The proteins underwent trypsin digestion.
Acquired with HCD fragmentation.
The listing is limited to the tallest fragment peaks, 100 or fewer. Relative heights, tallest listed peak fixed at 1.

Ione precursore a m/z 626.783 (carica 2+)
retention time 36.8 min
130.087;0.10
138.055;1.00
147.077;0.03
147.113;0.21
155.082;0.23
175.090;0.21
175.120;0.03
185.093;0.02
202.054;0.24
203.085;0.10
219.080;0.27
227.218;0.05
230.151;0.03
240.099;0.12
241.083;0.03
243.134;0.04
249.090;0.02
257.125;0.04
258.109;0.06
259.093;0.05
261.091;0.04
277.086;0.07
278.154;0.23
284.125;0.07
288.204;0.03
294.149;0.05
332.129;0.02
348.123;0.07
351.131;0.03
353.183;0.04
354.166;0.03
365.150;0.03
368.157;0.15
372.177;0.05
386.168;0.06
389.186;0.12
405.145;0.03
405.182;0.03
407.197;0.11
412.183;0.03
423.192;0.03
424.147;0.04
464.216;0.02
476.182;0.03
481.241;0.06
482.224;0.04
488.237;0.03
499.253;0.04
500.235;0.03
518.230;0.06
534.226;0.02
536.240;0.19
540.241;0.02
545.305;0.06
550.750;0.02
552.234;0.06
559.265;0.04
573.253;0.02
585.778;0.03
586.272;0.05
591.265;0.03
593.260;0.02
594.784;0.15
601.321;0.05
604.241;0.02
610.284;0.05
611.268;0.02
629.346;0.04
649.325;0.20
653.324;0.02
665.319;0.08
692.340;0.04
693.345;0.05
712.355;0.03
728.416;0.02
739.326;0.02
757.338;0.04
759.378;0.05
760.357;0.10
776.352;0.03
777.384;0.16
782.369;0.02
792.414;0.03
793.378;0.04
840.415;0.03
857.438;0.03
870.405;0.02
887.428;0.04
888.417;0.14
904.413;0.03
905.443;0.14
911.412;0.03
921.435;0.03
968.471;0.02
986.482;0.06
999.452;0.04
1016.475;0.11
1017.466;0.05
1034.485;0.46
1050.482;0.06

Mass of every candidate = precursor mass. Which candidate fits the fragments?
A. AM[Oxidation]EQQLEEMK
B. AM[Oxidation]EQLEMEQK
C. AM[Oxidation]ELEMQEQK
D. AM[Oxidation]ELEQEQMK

Selected: A, AM[Oxidation]EQQLEEMK. For the b and y ions, the match counts are 13 for A, 8 for B, 6 for C and 7 for D.

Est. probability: 99%
Assignments: 130.087 [y1-NH3], 147.113 [y1], 155.082 [b2-CH4SO], 219.080 [b2], 278.154 [y2], 284.125 [b3-CH4SO], 348.123 [b3], 354.166 [internal-LEE-H2O], 368.157 [internal-EQQ-H2O], 372.177 [internal-LEE], 386.168 [internal-EQQ], 389.186 [y3-H2O], 405.145 [internal-M[Oxidation]EQ], 407.197 [y3], 412.183 [b4-CH4SO], 476.182 [b4], 499.253 [internal-EQQL], 500.235 [internal-QLEE], 518.230 [y4-H2O], 536.240 [y4], 540.241 [b5-CH4SO], 559.265 [y9-CH4SO++], 591.265 [y9++], 594.784 [p-CH4SO++], 604.241 [b5], 649.325 [y5], 653.324 [b6-CH4SO], 759.378 [y6-H2O], 760.357 [y6-NH3], 777.384 [y6], 782.369 [b7-CH4SO], 887.428 [y7-H2O], 888.417 [y7-NH3], 905.443 [y7], 911.412 [b8-CH4SO], 1016.475 [y8-H2O], 1017.466 [y8-NH3], 1034.485 [y8]